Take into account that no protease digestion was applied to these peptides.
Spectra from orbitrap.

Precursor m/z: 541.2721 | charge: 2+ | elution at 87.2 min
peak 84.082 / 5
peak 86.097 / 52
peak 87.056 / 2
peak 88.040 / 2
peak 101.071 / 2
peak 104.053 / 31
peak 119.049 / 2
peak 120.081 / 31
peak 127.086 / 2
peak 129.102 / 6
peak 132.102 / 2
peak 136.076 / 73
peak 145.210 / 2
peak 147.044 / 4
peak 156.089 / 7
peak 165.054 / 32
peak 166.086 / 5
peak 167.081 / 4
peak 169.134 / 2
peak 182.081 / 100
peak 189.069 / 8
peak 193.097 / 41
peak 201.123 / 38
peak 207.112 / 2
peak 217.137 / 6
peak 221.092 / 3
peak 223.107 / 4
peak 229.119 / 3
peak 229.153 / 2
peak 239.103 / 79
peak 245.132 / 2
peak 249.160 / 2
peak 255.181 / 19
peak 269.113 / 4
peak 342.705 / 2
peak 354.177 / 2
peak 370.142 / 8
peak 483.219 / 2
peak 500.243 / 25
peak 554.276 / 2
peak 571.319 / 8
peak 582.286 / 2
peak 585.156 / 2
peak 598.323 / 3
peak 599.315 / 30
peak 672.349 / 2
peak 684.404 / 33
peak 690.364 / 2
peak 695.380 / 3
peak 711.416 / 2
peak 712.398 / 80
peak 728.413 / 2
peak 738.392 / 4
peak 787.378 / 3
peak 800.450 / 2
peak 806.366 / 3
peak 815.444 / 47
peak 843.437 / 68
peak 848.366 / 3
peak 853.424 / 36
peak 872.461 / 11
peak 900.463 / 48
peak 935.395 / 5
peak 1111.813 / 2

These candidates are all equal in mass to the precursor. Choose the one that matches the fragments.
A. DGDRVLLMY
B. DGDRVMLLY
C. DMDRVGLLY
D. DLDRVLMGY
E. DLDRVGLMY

Answer D: DLDRVLMGY.

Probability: 0.99
Peak assignments: 86.097 = immonium L/I | 88.040 = a1 | 104.053 = immonium M | 136.076 = immonium Y | 182.081 = y1 | 189.069 = int(MG) | 201.123 = a2 | 217.137 = int(LM-CO) | 221.092 = y2-H2O | 229.119 = b2 | 239.103 = y2 | 245.132 = int(LM) | 370.142 = y3 | 483.219 = y4 | 500.243 = b4 | 571.319 = a5 | 599.315 = b5 | 684.404 = a6 | 695.380 = b6-NH3 | 712.398 = b6 | 738.392 = y6 | 815.444 = a7 | 843.437 = b7 | 853.424 = y7 | 872.461 = a8 | 900.463 = b8